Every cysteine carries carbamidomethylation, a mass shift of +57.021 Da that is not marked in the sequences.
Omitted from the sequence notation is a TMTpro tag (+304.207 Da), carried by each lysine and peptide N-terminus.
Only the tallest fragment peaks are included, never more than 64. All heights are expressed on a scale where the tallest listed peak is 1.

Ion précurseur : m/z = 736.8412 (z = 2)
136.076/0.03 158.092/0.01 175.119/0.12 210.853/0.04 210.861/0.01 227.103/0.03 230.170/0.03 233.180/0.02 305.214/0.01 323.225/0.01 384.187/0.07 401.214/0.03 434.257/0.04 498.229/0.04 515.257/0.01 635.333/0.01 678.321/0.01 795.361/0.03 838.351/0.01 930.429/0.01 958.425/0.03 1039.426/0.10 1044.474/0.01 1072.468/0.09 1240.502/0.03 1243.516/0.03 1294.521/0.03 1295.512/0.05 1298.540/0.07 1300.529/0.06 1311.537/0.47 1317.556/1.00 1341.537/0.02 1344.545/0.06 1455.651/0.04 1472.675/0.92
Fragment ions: 175.119 y1 +R, 401.214 y3 +PE, 515.257 y4 +N, 678.321 y5 +Y, 838.351 y6 +C, 1039.426 y8 +SN, 434.257 b1 +E, 635.333 b3 +SN, 795.361 b4 +C, 958.425 b5 +Y, 1072.468 b6 +N, 158.092 y1-NH3, 384.187 y3-NH3, 498.229 y4-NH3, 930.429 a5, 1044.474 a6, 1472.675 p, 136.076 Imm-Y, 305.214 whole tag
First choice: ESNCYNPER 0.99
Mods: only the fixed ones | Error: -0.5 ppm | Matched intensity: 44% | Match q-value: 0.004 | Taxon: Python bivittatus | Observed mass: 1471.668 Da

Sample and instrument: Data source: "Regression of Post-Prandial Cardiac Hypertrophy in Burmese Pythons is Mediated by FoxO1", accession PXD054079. organism=Python bivittatus. Sample details: material: heart ventricle tissue; mixed: pooled feeding timepoints (TMT multiplex). The proteins were cleaved with trypsin. The spectra were recorded on Q Exactive HF-X. Peaks come from MaxQuant's processed lists, in which most multiply charged fragments are given as 1+.